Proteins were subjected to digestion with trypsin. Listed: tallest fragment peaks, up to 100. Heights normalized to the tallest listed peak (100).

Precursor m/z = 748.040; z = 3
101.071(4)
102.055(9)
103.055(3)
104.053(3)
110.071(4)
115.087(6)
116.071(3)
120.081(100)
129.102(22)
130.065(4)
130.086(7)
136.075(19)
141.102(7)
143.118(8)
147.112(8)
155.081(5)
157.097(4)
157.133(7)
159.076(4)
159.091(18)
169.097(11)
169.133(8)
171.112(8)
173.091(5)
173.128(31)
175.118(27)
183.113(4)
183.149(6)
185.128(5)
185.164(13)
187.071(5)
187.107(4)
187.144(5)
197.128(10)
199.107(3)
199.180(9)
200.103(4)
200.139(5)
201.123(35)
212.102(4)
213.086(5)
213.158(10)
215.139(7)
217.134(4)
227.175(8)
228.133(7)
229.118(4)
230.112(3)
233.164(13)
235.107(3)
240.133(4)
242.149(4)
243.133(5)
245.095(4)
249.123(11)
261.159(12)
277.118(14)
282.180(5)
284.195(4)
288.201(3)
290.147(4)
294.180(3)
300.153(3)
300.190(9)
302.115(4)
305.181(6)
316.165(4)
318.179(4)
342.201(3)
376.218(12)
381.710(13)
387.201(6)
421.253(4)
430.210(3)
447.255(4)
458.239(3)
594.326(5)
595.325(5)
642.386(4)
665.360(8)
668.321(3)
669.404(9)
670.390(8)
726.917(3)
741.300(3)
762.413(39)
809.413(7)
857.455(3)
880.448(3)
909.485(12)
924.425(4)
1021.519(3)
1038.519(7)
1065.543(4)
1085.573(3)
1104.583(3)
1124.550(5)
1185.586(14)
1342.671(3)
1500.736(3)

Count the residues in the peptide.
21 residues long.

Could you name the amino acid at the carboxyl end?
The residue is lysine (K).

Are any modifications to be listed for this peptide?
Yes. On the peptide: oxidation on M8.

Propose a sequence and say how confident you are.
TVVWNGPM(ox)GVFEFPAFAAGTK
Conf.: confident

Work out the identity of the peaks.
102.055 -> imm E, 104.053 -> imm M, 116.071 -> y2-NH3++, 120.081 -> imm F, 129.102 -> y1-H2O, 130.086 -> y1-NH3, 141.102 -> internal PA-CO, 147.112 -> y1, 155.081 -> internal GP, 157.097 -> internal GV, 159.076 -> internal GT, 159.091 -> imm W, 169.097 -> internal PA, 173.128 -> a2, 183.113 -> b2-H2O, 200.103 -> internal AAG, 201.123 -> b2, 212.102 -> internal AGT-H2O, 230.112 -> internal AGT, 245.095 -> internal PM(ox), 249.123 -> internal FE-CO, 277.118 -> internal FE, 282.180 -> b3-H2O, 290.147 -> internal AFA, 300.190 -> b3, 302.115 -> internal GPM(ox), 305.181 -> y3, 316.165 -> internal FPA, 376.218 -> y4, 381.710 -> y8++, 387.201 -> internal PAFA, 447.255 -> y5, 458.239 -> internal PAFAA, 594.326 -> y6, 665.360 -> y7, 762.413 -> y8, 909.485 -> y9, 1038.519 -> y10, 1185.586 -> y11